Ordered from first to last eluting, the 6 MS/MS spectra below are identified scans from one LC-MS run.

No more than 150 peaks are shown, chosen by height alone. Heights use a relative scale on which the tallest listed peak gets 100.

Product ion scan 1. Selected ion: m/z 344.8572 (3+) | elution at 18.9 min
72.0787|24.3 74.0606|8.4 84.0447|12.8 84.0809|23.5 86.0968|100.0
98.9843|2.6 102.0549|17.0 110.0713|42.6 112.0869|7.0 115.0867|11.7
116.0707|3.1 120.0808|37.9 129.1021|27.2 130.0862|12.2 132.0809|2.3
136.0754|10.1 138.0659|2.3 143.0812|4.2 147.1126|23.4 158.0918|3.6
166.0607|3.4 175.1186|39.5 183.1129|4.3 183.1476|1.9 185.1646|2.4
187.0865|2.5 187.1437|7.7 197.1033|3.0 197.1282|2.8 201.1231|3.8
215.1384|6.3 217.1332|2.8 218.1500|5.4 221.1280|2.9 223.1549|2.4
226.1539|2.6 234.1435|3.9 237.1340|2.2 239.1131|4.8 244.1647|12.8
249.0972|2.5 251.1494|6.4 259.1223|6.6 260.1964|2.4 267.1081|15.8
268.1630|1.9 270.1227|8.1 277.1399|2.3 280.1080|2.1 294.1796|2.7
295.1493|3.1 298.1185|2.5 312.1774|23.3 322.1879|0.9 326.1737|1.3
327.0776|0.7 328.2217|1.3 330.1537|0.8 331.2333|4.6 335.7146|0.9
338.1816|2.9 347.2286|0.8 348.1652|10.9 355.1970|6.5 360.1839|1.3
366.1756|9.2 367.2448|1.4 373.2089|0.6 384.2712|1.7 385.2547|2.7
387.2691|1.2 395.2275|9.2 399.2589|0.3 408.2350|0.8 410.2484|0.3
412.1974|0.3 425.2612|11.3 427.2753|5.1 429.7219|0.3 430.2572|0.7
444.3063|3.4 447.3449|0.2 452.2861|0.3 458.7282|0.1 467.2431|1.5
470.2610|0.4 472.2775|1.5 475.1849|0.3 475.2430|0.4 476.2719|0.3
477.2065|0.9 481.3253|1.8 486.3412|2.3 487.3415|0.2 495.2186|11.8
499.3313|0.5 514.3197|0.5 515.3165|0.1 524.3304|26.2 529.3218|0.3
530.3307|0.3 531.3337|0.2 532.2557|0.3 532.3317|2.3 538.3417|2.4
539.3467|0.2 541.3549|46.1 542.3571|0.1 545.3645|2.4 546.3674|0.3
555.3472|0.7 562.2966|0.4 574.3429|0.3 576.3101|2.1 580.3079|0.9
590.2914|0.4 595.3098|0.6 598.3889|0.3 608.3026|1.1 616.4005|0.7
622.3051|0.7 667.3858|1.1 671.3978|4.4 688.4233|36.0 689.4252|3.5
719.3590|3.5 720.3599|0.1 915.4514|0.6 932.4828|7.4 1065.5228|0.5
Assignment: HEVEIIHR (confidence 99%)
Elemental formula: C45H73N15O13
Explained intensity: 43%
Backbone bonds with an ion: 6 of 7
Observed mass: 1031.550 Da
Peak annotations: 72.0787 is imm(V); 84.0447 is imm(E-18); 86.0968 is imm(L/I); 102.0549 is imm(E); 110.0713 is imm(H); 112.0869 is imm(R-17); 158.0918 is y1-17; 175.1186 is y1; 239.1131 is a2; 249.0972 is b2-18; 267.1081 is b2; 295.1493 is y2-17; 312.1774 is y2; 338.1816 is a3; 348.1652 is b3-18; 366.1756 is b3; 408.2350 is y3-17; 425.2612 is y3; 429.7219 is b7^2; 477.2065 is b4-18; 495.2186 is b4; 538.3417 is y4; 539.3467 is y4 13C; 580.3079 is a5; 590.2914 is b5-18; 608.3026 is b5; 667.3858 is y5

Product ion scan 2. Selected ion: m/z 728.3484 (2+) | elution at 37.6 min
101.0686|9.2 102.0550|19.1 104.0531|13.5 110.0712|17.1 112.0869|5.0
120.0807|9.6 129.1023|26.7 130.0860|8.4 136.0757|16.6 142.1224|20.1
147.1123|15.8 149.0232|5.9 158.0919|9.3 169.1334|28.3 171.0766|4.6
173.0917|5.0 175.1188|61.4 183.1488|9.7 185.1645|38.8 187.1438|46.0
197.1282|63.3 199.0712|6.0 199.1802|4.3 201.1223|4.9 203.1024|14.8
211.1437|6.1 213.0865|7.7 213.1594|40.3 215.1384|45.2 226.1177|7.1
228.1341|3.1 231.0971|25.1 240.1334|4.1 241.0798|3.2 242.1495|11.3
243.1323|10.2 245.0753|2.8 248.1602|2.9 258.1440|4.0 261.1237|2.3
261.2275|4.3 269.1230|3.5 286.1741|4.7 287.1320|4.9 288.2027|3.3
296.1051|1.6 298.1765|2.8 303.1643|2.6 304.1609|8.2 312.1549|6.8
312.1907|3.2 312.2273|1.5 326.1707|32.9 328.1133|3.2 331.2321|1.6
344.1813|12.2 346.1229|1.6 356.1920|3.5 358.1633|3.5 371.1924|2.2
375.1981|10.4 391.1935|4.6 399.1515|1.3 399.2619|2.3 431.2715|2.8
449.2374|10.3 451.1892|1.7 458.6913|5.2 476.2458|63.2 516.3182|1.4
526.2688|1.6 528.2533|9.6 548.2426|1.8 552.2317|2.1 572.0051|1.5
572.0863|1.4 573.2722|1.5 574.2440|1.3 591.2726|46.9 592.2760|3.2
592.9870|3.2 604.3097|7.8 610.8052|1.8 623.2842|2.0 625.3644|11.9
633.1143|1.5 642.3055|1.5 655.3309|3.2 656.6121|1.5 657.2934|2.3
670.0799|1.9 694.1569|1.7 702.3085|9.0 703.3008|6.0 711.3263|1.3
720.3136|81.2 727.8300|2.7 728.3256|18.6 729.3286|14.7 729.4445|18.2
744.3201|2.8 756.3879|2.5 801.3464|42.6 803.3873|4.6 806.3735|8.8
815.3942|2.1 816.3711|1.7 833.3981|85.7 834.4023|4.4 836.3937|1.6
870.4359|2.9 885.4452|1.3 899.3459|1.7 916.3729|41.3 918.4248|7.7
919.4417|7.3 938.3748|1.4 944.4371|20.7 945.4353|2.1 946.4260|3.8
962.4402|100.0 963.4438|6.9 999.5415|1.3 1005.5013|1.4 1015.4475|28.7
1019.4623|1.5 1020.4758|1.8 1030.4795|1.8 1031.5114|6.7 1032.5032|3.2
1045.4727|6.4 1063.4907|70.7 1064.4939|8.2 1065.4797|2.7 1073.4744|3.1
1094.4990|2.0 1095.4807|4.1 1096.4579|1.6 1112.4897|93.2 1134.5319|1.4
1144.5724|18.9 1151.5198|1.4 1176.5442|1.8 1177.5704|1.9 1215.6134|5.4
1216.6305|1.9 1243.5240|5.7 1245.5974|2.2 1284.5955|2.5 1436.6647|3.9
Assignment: VLMPVDGSEHSER (confidence 99%)
Elemental formula: C60H98N18O22S
Explained intensity: 27%
Backbone bonds with an ion: 11 of 12
Observed mass: 1454.682 Da
Peak annotations: 102.0550 is imm(E); 104.0531 is imm(M); 110.0712 is imm(H); 112.0869 is imm(R-17); 158.0919 is y1-17; 175.1188 is y1; 185.1645 is a2; 213.1594 is b2; 287.1320 is y2-17; 304.1609 is y2; 312.1549 is PVD internal; 391.1935 is y3; 458.6913 is y8^2; 528.2533 is y4; 548.2426 is y10-17^2; 657.2934 is y5; 744.3201 is y6; 801.3464 is y7; 899.3459 is y8-17; 916.3729 is y8; 1015.4475 is y9; 1095.4807 is y10-17; 1112.4897 is y10; 1134.5319 is b11-18; 1243.5240 is y11

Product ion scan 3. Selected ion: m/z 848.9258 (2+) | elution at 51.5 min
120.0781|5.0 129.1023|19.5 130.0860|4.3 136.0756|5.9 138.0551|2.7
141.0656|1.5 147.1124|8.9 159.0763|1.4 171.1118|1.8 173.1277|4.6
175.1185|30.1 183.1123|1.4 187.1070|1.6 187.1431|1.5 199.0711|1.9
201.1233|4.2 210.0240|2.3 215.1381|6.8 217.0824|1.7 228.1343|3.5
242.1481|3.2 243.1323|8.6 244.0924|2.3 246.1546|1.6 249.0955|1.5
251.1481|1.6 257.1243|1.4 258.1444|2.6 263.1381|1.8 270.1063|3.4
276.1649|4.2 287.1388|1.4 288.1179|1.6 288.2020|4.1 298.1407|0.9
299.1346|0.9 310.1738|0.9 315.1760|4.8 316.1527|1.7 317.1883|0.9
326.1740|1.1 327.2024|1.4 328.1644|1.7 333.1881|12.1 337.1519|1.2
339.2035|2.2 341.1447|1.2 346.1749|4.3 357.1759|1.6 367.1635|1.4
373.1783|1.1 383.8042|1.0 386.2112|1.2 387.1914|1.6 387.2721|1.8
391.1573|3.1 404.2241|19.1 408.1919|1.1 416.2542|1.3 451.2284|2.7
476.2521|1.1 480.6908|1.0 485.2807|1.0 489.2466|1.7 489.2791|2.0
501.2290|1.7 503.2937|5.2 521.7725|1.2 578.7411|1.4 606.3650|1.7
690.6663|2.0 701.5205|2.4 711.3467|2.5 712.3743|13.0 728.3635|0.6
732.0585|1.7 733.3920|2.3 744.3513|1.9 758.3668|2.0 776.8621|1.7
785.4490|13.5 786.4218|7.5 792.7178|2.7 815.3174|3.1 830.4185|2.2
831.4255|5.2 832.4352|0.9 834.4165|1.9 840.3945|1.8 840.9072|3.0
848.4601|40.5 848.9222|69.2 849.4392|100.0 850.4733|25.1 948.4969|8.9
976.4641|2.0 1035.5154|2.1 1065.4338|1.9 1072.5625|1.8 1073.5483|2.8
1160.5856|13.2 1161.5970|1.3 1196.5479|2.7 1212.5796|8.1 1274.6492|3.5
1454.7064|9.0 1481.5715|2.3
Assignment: LELEC[+57.0215]SPRPPNSAAR (confidence 99%)
Elemental formula: C70H117N23O24S
Explained intensity: 30%
Backbone bonds with an ion: 7 of 14
Observed mass: 1695.837 Da
Peak annotations: 175.1185 is y1; 215.1381 is a2; 243.1323 is b2; 246.1546 is y2; 299.1346 is PNS internal; 317.1883 is y3; 386.2112 is y4-18; 387.1914 is y4-17; 404.2241 is y4; 501.2290 is y5-17; 712.3743 is y7; 840.3945 is precursor-17^2; 848.9222 is precursor^2; 948.4969 is y9-17; 1035.5154 is y10-17; 1212.5796 is y11; 1454.7064 is y13

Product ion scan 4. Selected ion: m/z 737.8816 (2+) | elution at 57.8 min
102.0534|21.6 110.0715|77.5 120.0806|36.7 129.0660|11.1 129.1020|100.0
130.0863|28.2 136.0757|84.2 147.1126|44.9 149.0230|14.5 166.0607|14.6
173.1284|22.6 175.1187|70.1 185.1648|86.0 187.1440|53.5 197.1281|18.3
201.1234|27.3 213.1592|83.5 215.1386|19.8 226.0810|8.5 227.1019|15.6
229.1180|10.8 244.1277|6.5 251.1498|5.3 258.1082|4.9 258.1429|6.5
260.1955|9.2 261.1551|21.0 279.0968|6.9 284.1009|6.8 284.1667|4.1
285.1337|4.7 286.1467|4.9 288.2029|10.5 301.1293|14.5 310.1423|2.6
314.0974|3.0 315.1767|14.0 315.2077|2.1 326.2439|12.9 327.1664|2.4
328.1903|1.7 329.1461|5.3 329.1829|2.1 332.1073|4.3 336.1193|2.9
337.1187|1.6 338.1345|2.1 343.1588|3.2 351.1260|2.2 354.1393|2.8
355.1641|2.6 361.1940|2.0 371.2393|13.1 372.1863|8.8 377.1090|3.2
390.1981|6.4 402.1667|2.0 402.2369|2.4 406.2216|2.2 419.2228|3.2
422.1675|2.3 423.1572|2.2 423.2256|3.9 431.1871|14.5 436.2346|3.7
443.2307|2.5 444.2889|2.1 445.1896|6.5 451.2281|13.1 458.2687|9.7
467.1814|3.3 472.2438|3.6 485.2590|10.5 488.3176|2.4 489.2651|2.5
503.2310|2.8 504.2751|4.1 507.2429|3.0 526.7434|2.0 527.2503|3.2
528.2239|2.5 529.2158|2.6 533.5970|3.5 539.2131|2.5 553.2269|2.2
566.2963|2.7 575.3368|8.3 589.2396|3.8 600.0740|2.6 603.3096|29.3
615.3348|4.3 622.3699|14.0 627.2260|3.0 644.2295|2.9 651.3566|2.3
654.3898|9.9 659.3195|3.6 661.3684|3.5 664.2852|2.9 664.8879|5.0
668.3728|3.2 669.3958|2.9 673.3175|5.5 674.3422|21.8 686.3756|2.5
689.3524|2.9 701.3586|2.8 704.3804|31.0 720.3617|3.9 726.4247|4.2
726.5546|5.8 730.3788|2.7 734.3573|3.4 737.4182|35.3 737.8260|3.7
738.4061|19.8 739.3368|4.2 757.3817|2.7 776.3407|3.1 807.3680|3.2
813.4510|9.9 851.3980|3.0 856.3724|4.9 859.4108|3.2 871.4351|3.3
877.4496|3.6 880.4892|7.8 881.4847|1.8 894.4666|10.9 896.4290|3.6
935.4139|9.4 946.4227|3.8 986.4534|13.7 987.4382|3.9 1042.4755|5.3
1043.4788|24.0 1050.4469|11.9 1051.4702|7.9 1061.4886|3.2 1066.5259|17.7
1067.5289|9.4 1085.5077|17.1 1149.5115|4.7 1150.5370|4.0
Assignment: IVIVDNM[+15.9949]AGGVENK (confidence 99%)
Elemental formula: C62H107N17O22S
Explained intensity: 35%
Backbone bonds with an ion: 11 of 13
Observed mass: 1473.749 Da
Peak annotations: 102.0534 is imm(E); 129.1020 is y1-18; 130.0863 is y1-17; 147.1126 is y1; 185.1648 is a2; 213.1592 is b2; 244.1277 is y2-17; 261.1551 is y2; 326.2439 is b3; 329.1461 is VDN internal; 343.1588 is VEN internal; 372.1863 is y3-18; 377.1090 is DNM[+15.9949] internal; 390.1981 is y3; 472.2438 is y4-17; 489.2651 is y4; 603.3096 is y6; 654.3898 is b6; 674.3422 is y7; 737.4182 is b7-64; 757.3817 is y8-64; 935.4139 is y9; 986.4534 is y10-64; 1050.4469 is y10; 1149.5115 is y11

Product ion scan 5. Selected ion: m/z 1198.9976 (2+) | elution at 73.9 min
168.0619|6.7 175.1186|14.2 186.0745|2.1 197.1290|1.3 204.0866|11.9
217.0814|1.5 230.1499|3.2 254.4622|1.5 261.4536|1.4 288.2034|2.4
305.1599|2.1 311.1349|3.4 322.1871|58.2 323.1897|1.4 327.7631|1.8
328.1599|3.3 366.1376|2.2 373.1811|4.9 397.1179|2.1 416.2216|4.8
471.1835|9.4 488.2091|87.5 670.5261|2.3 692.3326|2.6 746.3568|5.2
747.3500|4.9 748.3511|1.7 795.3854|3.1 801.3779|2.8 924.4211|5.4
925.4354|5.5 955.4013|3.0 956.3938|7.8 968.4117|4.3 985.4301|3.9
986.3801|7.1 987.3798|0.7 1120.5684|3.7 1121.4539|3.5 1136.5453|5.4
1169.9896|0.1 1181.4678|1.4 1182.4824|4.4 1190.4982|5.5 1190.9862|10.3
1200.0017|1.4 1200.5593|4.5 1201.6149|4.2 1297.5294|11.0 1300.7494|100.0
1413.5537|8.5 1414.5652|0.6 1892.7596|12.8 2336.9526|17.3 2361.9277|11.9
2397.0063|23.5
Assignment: RSEDPERDDEEDENMIDFR (confidence 90%)
Elemental formula: C95H145N29O42S
Explained intensity: 43%
Backbone bonds with an ion: 8 of 18
Observed mass: 2395.981 Da
Peak annotations: 175.1186 is y1; 217.0814 is SE internal; 305.1599 is y2-17; 322.1871 is y2; 323.1897 is y2 13C; 373.1811 is b3; 471.1835 is b4-17; 488.2091 is b4; 795.3854 is y6; 924.4211 is y7; 955.4013 is y15^2; 968.4117 is b8-17; 985.4301 is b8; 1297.5294 is y10; 1892.7596 is y15-17

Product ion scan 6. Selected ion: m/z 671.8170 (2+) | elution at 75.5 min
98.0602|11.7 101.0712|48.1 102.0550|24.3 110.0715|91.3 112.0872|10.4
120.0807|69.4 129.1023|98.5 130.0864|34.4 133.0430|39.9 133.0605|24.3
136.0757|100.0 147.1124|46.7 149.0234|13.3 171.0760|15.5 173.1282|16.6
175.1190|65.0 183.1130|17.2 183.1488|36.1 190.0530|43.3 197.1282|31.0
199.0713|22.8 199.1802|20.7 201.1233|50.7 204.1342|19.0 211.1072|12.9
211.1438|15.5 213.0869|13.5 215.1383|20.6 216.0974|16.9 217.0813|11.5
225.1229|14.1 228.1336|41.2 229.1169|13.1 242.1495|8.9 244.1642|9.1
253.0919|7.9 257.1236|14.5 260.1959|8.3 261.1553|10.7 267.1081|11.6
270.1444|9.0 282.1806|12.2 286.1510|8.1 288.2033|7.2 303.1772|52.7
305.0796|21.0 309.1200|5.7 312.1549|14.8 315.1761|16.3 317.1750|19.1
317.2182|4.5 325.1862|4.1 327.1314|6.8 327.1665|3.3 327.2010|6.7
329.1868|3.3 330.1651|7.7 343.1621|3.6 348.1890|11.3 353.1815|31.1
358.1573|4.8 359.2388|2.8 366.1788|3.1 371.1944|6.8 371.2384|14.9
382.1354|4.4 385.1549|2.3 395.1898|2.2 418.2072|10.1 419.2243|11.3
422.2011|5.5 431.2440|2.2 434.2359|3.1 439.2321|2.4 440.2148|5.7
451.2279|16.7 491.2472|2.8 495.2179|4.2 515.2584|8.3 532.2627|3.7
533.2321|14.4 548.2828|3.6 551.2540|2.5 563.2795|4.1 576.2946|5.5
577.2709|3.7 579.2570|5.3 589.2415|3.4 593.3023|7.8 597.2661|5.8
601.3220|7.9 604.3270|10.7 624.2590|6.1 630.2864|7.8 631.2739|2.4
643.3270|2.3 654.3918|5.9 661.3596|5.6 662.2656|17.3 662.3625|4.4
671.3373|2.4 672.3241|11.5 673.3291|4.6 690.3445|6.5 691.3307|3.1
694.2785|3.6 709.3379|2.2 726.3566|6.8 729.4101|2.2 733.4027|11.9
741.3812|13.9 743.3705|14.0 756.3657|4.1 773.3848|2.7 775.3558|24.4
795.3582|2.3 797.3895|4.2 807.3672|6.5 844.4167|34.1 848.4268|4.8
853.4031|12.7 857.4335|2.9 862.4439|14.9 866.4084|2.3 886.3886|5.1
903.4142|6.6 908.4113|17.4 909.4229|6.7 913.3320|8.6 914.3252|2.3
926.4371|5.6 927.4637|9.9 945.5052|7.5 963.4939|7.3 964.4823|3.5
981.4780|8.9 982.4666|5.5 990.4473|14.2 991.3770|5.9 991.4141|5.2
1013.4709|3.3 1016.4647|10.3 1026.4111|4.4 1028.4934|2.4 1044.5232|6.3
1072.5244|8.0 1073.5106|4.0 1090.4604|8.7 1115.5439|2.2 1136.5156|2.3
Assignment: HEDIEC[+57.0215]ELLGK (confidence 90%)
Elemental formula: C56H91N15O21S
Explained intensity: 19%
Backbone bonds with an ion: 8 of 10
Observed mass: 1341.619 Da
Peak annotations: 102.0550 is imm(E); 110.0715 is imm(H); 129.1023 is y1-18; 130.0864 is y1-17; 133.0430 is imm(C(cam)); 147.1124 is y1; 204.1342 is y2; 267.1081 is b2; 317.2182 is y3; 382.1354 is b3; 495.2179 is b4; 624.2590 is b5; 913.3320 is b7; 1026.4111 is b8

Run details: The sample derives from Schistosoma mansoni. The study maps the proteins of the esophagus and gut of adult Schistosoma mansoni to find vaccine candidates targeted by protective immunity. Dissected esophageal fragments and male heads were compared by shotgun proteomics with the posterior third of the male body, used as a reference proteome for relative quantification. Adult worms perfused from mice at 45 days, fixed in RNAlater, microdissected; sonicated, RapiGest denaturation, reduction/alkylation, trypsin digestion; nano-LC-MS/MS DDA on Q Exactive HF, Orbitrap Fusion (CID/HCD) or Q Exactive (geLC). Sample conditions: material: male posterior third (back end); time: adult, 45 days after mouse infection; sex: male. Proteins were cut into peptides with trypsin.